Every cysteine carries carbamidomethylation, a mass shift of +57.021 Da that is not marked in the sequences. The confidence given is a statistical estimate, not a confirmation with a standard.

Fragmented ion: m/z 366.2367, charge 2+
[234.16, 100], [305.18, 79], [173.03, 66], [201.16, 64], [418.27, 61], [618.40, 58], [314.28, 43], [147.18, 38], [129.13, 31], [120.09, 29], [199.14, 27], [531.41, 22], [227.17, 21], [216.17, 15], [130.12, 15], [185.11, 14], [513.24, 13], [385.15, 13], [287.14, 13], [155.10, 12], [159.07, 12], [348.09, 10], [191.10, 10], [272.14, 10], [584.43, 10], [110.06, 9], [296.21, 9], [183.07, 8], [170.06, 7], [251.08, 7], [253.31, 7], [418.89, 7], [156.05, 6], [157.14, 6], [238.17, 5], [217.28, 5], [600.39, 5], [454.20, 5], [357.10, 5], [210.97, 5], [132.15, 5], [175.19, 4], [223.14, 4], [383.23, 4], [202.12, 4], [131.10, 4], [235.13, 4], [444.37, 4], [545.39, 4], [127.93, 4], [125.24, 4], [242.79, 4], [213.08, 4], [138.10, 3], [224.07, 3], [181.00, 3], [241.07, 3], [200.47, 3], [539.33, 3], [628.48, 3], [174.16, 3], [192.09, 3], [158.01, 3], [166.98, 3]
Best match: LSILASK
P(correct): 99%
Mods: none; Chemical formula: C33H62N8O10; Calculated mass: 730.4589 Da; Precursor error: -0.1 ppm; Explained intensity: 63%; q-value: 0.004; Precursor neutral mass: 730.459 Da
Assignments: y1 at 147.18, y2 at 234.16, y3 at 305.18, y4 at 418.27, y5 at 531.41, y6 at 618.40, b2 at 201.16, b3 at 314.28, y1-H2O at 129.13, y2-H2O at 216.17, y3-H2O at 287.14, y6-H2O at 600.39, b2-H2O at 183.07, b3-H2O at 296.21, a2 at 173.03

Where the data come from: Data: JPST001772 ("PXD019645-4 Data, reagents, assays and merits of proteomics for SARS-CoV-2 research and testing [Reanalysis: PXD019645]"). Proteins were proteolysed with trypsin. Analysis was carried out on Orbitrap Fusion Lumos. Low-resolution MS/MS; allow 0.5 m/z on fragment masses.